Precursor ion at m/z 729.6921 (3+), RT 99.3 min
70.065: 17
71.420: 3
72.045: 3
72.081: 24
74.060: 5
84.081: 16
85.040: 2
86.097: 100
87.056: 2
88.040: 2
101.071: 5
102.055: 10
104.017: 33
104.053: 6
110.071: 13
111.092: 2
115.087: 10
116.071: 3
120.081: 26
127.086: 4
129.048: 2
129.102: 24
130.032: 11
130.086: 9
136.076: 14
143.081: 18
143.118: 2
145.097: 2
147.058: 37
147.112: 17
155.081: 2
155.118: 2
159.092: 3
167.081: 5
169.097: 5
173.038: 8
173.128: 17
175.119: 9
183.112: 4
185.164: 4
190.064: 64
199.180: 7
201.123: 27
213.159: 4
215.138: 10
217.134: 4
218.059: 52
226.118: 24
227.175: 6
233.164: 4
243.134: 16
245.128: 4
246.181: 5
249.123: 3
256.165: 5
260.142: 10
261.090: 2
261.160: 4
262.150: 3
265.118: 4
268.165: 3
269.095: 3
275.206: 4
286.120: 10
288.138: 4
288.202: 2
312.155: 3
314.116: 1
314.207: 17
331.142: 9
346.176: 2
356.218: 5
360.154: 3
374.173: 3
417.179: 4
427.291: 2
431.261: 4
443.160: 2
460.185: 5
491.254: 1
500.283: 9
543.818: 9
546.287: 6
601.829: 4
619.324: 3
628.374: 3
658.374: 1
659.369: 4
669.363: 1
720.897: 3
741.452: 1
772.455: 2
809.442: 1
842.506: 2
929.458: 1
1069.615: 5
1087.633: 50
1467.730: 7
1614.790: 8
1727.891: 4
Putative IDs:
1. [+43.0058]-C[+71.0371]LELFTELAEDKENYKK (confidence 0.85)
2. none of these (confidence 0.15)
Modifications: carbamylation on the N-terminus and propionamide on C1
Chemical formula: C96H151N23O33S
Error: -0.9 ppm
Bonds covered: 9 of 16
Taxon: Homo sapiens
Precursor neutral mass: 2186.054 Da
Peak identities: {"147.112": "y1", "74.060": "y1^2", "275.206": "y2", "809.442": "y6", "619.324": "y10^2", "1467.730": "y12", "1614.790": "y13", "1727.891": "y14", "218.059": "b1", "331.142": "b2", "460.185": "b3", "129.102": "y1-H2O", "130.086": "y1-NH3", "190.064": "a1", "356.218": "internal-LEL", "84.081": "imm(K-NH3)", "86.097": "imm(L/I)", "87.056": "imm(N)", "88.040": "imm(D)", "102.055": "imm(E)", "120.081": "imm(F)", "136.076": "imm(Y)"}

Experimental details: The sample was obtained from Homo sapiens. Protease used: trypsin. Spectra were acquired on Q Exactive.